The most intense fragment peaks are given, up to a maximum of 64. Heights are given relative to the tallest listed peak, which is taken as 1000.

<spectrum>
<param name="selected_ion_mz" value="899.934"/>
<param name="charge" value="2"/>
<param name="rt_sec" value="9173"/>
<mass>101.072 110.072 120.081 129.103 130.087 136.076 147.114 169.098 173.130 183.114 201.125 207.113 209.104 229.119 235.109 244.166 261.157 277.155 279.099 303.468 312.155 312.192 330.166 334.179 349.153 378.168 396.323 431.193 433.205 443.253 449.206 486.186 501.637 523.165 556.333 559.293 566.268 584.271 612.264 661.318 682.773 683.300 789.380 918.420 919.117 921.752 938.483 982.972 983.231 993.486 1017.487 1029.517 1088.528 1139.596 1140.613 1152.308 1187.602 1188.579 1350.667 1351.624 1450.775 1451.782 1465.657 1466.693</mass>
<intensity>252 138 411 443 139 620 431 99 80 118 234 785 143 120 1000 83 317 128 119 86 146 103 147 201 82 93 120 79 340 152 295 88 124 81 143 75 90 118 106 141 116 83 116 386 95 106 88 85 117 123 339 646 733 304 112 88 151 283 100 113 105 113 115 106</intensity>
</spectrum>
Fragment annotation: 235.11: b2 | 207.11: a2 | 1088.53: y10 | 136.08: imm. Y | 129.10: y1-H2O | 147.11: y1 | 120.08: imm. F | 918.42: y8 | 433.21: y4 | 1017.49: y9 | 261.16: y2 | 449.21: b4 | 101.07: imm. Q | 201.13: internal-VE-CO | 334.18: b3 | 1187.60: y11 | 661.32: y6 | 130.09: y1-NH3 | 229.12: internal-VE | 279.10: internal-DY | 584.27: a5 | 789.38: y7 | 612.26: b5 | 1350.67: y12 | 378.17: internal-VDY | 431.19: b4-H2O
Possible identities:
1. SFVDYVAVEQLDGDNK 99%
Modifications: none | Formula: C79H119N19O29 | Theoretical neutral mass: 1797.8421 Da | Backbone bonds with an ion: 12 of 15 | Source protein: Ubiquitin carboxyl-terminal hydrolase 7 (USP7, Q93009) | Position in protein: 363-378 | Organism: Homo sapiens | Neutral mass: 1797.853 Da | Order taken from the database: S1-F2, L11-D12, G13-D14

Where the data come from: Taxon: Homo sapiens. Sample details: method: Q Exactive, LC-MS/MS. The peptide ions were fragmented by HCD.